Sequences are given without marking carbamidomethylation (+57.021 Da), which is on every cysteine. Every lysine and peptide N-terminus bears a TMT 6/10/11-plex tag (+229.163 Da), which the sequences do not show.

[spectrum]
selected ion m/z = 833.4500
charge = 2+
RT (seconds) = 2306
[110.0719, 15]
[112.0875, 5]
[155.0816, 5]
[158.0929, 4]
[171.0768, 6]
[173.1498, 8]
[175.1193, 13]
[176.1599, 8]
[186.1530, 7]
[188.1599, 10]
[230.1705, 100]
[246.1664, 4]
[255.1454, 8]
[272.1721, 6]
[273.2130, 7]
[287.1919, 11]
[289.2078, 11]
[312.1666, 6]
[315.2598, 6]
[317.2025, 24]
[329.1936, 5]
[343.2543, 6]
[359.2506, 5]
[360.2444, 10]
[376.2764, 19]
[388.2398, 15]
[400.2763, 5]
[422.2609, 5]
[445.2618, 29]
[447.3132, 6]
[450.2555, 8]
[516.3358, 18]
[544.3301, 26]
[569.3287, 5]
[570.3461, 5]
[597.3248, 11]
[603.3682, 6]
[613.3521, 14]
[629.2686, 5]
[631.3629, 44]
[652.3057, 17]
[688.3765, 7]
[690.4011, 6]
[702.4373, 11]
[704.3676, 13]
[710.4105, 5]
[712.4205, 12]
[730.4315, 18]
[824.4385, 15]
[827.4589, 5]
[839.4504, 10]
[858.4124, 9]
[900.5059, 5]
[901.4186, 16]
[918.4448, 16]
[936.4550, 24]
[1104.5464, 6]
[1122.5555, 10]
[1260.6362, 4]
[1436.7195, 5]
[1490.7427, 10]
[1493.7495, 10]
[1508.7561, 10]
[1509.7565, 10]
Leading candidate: GYFLEHNEAK
How sure: very likely, 90%
Other contenders: none
Modifications: only the fixed ones | Calculated mass: 1664.8928 Da | Share of listed intensity explained: 28% | Species: Mus musculus | Measured neutral mass: 1664.885 Da
Marked peaks: 376.28: y1 | 447.31: y2 | 690.40: y4 | 827.46: y5 | 287.19: b1 | 450.26: b2 | 597.32: b3 | 710.41: b4 | 839.45: b5 | 359.25: y1-NH3 | 422.26: a2 | 569.33: a3 | 110.07: Imm-H | 230.17: tag ion

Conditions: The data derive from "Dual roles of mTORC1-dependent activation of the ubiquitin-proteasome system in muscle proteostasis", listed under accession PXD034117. The sample was prepared from Mus musculus. Recorded for this sample: material: skeletal muscle. enzyme=trypsin. Source instrument: Q Exactive HF.